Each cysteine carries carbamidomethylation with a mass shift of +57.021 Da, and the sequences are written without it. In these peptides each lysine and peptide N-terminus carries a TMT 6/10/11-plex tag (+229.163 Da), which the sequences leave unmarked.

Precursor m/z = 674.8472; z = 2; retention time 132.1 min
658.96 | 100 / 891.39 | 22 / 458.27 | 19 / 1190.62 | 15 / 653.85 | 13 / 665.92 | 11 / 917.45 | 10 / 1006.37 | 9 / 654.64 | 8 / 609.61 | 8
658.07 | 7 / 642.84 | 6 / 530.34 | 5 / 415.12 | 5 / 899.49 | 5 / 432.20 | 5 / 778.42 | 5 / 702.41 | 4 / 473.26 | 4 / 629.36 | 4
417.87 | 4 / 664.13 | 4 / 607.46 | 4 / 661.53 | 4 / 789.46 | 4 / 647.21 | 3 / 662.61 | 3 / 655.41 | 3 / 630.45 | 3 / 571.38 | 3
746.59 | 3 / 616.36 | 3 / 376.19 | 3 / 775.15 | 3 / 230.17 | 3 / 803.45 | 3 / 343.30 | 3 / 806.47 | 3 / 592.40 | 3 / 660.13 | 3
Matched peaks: y3 432.20; y5 647.21; y6 778.42; y7 891.39; y8 1006.37; b1 343.30; b2 458.27; b3 571.38; b4 702.41; b5 789.46; b6 917.45; y3-17 415.12; y5-18 629.36; b6-18 899.49; p-18^2+ 665.92
Potential peptides:
- LDLMSQPCR (0.99)
Chemical formula: C53[13C]4H98N15[15N]O17S2
Error: -3.2 ppm
Bonds covered: 6 of 8
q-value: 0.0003
Observed mass: 1347.680 Da
Cleavage: one end was not made by the enzyme
Order taken from the database: P7-R9

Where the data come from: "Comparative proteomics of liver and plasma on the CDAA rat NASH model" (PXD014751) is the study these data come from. organism=Rattus norvegicus. Recorded for this sample: strain: Han Wistar (RjHan:WI); time: 12 weeks on diet; diet: CDAA and CSAA animals mixed in one TMT plex. Proteins were cut into peptides with trypsin. Data were collected with CID fragmentation on Orbitrap Fusion Lumos. Fragments were measured at unit resolution, so match them within 0.5 m/z.